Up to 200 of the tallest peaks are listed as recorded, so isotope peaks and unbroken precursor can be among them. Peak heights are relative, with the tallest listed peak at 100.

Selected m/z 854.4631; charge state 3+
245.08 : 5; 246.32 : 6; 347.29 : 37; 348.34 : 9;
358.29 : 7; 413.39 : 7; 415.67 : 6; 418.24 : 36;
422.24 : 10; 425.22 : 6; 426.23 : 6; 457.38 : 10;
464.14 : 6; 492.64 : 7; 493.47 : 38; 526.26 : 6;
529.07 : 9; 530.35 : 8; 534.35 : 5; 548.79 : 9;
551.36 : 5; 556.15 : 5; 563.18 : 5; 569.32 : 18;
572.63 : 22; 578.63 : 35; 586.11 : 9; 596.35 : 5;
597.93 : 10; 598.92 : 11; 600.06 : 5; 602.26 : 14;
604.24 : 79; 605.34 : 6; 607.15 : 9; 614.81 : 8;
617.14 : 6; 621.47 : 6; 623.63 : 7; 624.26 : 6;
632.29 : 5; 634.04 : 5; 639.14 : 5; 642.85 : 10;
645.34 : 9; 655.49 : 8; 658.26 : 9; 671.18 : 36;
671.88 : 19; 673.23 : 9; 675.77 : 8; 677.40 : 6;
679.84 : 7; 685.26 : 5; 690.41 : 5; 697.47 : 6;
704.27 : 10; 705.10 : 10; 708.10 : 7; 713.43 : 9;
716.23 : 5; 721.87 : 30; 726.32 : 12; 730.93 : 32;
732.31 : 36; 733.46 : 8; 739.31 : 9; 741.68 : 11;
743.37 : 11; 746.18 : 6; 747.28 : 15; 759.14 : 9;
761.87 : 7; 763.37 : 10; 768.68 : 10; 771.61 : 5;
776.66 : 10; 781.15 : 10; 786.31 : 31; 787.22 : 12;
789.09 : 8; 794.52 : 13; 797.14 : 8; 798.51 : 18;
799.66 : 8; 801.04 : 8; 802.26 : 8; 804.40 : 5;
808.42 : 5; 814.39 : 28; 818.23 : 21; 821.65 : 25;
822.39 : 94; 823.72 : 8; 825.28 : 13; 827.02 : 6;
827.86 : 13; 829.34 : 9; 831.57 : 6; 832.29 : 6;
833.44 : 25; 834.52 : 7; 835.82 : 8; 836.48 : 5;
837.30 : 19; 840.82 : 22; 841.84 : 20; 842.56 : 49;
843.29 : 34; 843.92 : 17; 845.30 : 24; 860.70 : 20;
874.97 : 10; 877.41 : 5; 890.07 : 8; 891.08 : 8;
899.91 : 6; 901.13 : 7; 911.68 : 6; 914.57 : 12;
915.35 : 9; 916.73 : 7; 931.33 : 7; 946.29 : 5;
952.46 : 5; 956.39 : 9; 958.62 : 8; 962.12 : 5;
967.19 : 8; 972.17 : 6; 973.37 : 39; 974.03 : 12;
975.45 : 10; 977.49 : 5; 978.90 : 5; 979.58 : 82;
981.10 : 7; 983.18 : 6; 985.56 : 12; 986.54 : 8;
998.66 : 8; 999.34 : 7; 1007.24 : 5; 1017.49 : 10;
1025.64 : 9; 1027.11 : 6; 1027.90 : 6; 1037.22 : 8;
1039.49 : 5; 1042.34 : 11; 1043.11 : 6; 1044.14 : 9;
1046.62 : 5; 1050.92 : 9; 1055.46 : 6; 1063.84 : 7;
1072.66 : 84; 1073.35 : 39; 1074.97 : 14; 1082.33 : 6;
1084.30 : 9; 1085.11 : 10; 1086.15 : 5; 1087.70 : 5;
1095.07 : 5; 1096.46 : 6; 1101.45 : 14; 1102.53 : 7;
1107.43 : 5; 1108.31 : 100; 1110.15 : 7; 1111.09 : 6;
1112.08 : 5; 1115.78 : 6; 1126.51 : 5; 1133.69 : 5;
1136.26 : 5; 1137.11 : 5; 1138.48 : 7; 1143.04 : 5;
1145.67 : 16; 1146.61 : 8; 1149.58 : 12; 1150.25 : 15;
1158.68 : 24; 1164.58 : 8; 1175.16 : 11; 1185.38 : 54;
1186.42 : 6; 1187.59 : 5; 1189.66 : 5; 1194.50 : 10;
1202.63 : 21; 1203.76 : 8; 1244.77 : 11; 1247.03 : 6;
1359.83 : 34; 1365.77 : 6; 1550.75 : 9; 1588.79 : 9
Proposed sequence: (+229.16)-QTLTIGAAC(+57.02)TITQLQQWATAR
P(correct): 99%
Monoisotopic mass: 2560.3634 Da
Intensity explained: 37%
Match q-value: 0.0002
Protein match: Xanthine dehydrogenase (PAPYR_7482, A0ABQ8UD14)
Position in protein: 306-326
Taxon: Paratrimastix pyriformis
Measured neutral mass: 2560.367 Da
What each peak is: b(18)(2+) = 1108.31; b(17)(2+) = 1072.66; b(16)(2+) = 979.58; y(5) = 604.24; b(20)-H2O(2+) = 1185.38; b(14)-H2O(2+) = 842.56; y(8) = 973.37; b(8)(2+) = 493.47; y(3) = 347.29; y(6) = 732.31; y(4) = 418.24; b(6) or y(7)-NH3 = 843.29; b(11) = 1359.83; b(12)(2+) = 730.93; b(5) = 786.31; b(19)(2+) = 1158.68; y(10) = 1202.63; b(9) = 1145.67; y(9) = 1101.45; b(8) = 985.56; b(5) 13C = 787.22; b(7) = 914.57; b(4) = 673.23; y(8)-NH3 = 956.39; y(11)(2+) = 658.26; b(13) = 1588.79; y(6) 13C = 733.46; b(9) 13C = 1146.61; b(8) 13C = 986.54; y(10) 13C = 1203.76; b(1) = 358.29; y(5) 13C = 605.34

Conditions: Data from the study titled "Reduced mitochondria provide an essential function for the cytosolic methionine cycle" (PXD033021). The analysed material came from Paratrimastix pyriformis. Enzymatic digestion was performed using trypsin. MS2 spectra: CID, acquired on Orbitrap Fusion. The fragment scans are low resolution (about ±0.5 m/z).